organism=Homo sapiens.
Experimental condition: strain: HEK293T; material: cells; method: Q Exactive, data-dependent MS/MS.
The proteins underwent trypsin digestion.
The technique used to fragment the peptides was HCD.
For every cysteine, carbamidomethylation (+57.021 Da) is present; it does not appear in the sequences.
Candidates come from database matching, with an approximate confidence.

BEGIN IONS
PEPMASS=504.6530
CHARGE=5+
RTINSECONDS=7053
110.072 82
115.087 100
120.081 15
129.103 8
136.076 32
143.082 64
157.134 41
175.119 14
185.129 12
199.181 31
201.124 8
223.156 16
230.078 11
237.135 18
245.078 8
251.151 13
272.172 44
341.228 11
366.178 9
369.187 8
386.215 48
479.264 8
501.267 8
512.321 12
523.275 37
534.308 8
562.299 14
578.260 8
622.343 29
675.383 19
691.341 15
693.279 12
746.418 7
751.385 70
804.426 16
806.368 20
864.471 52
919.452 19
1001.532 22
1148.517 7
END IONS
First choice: AALIREYEDNDEVHIEVHNPR
Confidence in the match: 90%
Close rivals: n/a
Modified residues: none
Molecular formula: C108H167N33O37
Calculated monoisotopic mass: 2518.2201 Da
Error: +3.4 ppm
Explained intensity: 80%
Taxon: Homo sapiens
Observed mass: 2518.229 Da
Order taken from the database: L3-V13
Annotation: imm(H) = 110.072; a(2)+ = 115.087; imm(Y) = 136.076; b(2)+ = 143.082; AL-CO internal = 157.134; y(1)+ = 175.119; AL internal = 185.129; HI-CO internal = 223.156; DN internal = 230.078; VH internal = 237.135; ED internal = 245.078; HI internal = 251.151; y(2)+ = 272.172; EVH internal = 366.178; y(3)-NH3+ = 369.187; y(3)+ = 386.215; EVHI internal = 479.264; y(8)++ = 501.267; LIRE internal = 512.321; y(4)+ = 523.275; IREY internal = 562.299; REYE internal = 578.260; y(5)+ = 622.343; y(6)+ = 751.385; y(7)+ = 864.471; y(8)+ = 1001.532